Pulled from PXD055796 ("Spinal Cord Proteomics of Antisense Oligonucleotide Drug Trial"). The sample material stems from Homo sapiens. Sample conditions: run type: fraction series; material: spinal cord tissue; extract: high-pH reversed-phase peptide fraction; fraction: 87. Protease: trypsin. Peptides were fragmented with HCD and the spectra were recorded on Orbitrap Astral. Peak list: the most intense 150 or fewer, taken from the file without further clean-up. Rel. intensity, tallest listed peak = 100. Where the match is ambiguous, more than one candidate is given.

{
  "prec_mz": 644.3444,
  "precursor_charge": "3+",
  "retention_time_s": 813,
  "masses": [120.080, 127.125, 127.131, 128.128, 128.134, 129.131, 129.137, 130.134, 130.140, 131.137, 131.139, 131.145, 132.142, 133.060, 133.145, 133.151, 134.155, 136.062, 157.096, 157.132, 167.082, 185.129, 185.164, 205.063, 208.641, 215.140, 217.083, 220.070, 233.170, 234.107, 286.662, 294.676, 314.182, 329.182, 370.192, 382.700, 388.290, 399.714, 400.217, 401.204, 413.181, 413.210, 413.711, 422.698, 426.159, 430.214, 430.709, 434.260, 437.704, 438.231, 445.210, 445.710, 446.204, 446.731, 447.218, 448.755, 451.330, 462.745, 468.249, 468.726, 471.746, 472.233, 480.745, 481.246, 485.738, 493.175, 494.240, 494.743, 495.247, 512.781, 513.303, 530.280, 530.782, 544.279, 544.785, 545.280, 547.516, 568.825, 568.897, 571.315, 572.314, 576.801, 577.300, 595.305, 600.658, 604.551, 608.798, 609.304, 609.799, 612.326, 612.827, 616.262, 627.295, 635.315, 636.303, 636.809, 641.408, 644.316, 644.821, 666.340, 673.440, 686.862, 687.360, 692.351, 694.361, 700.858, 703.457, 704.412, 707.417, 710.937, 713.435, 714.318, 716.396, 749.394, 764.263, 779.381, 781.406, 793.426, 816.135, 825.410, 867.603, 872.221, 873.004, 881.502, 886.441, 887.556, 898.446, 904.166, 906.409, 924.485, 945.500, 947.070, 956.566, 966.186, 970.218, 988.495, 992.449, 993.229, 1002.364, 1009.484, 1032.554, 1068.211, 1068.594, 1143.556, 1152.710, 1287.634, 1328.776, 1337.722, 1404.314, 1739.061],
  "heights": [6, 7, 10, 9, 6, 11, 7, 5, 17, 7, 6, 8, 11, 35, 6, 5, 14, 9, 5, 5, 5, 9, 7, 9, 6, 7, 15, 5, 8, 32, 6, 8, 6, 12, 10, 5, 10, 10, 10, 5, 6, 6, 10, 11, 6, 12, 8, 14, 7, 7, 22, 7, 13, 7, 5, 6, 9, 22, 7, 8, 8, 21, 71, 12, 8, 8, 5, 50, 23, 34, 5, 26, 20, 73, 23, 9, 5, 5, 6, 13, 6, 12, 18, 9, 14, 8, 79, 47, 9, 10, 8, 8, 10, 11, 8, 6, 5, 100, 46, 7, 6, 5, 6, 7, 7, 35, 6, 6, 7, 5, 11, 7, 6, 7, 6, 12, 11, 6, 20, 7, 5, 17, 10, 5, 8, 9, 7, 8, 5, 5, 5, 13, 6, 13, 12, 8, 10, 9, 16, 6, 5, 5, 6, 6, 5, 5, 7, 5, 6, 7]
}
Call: (+304.21)-EHM(+15.99)GNVVEALIALTN
Reliability: 0.99
PTMs: a TMTpro tag on the N-terminus and oxidation on M3
Calculated mass: 1930.0155 Da
Error: -2.1 ppm
Backbone bonds with an ion: 9 of 14
Source protein: Huntingtin-interacting protein K (HYPK, Q9NX55)
Location: 107-121
Protein's organism: Homo sapiens
Order not fixed by the main ion series: M3-N5, I11-L13, T14-N15
Ions assigned: reporter (127.125); reporter (127.131); reporter (128.128); reporter (128.134); reporter (129.131); reporter (129.137); reporter (130.134); reporter (130.140); reporter (131.137); reporter (131.139); reporter (131.145); reporter (132.142); reporter (133.145); reporter (133.151); reporter (134.155); y2-NH3 (217.083); y2 (234.107); y3-H2O (329.182); y4-H2O (400.217); y4-NH3 (401.204); b1 (434.260); b5++ (445.210); b5++ 13C (445.710); b6-H2O++ (485.738); b6++ (494.743); b6++ 13C (495.247); y5-H2O (513.303); b7++ (544.279); b7++ 13C (544.785); b2 (571.315); b2 13C (572.314); b8++ (608.798); b8++ 13C (609.304); b9-H2O++ (635.315); b10-NH3++ (692.351); b10++ (700.858); y14++ (749.394); b5-CH4SO (825.410); b6-CH4SO (924.485); b6 (988.495); b9 (1287.634)